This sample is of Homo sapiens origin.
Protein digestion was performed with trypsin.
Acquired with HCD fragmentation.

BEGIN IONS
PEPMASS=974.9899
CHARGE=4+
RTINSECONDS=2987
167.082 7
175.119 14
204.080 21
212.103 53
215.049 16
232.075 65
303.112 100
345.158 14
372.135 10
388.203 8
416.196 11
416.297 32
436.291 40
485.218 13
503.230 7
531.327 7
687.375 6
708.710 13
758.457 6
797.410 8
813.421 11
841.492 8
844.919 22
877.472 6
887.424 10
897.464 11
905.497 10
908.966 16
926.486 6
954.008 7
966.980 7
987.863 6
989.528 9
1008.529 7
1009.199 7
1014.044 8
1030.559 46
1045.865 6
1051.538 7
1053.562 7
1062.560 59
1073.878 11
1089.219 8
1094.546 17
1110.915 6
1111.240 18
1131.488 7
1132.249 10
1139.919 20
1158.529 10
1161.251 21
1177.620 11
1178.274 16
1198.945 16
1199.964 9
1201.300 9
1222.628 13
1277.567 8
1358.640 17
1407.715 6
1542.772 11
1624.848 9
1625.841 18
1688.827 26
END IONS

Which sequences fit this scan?
AC[+57.0215]ALSIEESC[+57.0215]RPGDKVPPIKPNAGEESVM[+15.9949]NLDKLR [99%]

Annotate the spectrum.
- y1, 175.119
- a2, 204.080
- int(PN), 212.103
- b2, 232.075
- b3, 303.112
- int(C[+57.0215]AL), 345.158
- a4, 388.203
- b4, 416.196
- y3, 416.297
- int(PPIK), 436.291
- b5-H2O, 485.218
- b5, 503.230
- y4, 531.327
- y19+++, 708.710
- y6, 758.457
- y7-CH4SO, 841.492
- y15++, 844.919
- b16++, 887.424
- y7, 905.497
- y16++, 908.966
- y27+++, 1008.529
- y18++, 1014.044
- y19-CH4SO++, 1030.559
- y28+++, 1051.538
- y19-H2O++, 1053.562
- y19++, 1062.560
- y29+++, 1094.546
- y30+++, 1132.249
- y31+++, 1161.251
- y32+++, 1198.945
- y33+++, 1222.628
- b11, 1277.567
- y15, 1688.827

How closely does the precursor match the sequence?
The computed m/z is 974.9880; the error is therefore +1.9 ppm.